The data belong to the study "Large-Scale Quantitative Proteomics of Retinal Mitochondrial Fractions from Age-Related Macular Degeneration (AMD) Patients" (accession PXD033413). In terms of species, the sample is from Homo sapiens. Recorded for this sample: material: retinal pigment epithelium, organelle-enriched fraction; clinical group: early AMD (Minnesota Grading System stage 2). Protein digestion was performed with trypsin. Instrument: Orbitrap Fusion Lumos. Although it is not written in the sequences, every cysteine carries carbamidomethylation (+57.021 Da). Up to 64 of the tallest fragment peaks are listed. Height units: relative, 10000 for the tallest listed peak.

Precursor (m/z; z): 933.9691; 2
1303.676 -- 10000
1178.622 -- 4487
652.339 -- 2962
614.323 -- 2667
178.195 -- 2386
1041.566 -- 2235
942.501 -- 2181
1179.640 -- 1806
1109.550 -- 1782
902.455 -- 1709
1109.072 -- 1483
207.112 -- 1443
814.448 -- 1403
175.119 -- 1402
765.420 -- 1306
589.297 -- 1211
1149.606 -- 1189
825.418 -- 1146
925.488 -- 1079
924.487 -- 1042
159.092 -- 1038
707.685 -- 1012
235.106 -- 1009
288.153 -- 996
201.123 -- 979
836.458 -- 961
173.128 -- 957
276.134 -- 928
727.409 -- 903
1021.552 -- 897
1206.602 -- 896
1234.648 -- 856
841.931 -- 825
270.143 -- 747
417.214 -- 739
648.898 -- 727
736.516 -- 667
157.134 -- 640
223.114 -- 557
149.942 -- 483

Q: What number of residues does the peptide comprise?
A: Length: 19 residues.

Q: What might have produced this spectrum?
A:
1) TVSFEPGGANAAGSALVYR (confidence 99%)

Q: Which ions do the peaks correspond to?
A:
y14	1303.676
y14^2	652.339
y1	175.119
y7	765.420
y12	1149.606
b3	288.153
b2	201.123
y8	836.458
a2	173.128
y10	1021.552
y13	1206.602
b3-18	270.143
b4-18	417.214
Likely also present: AIFQEVHVQSLPQVDR, 2+, precursor 933.49. Ions: b5 589.297, y5 614.323, y6 727.409, b7 825.418, b8 924.487, y8 942.501, y9 1041.566, y10 1178.622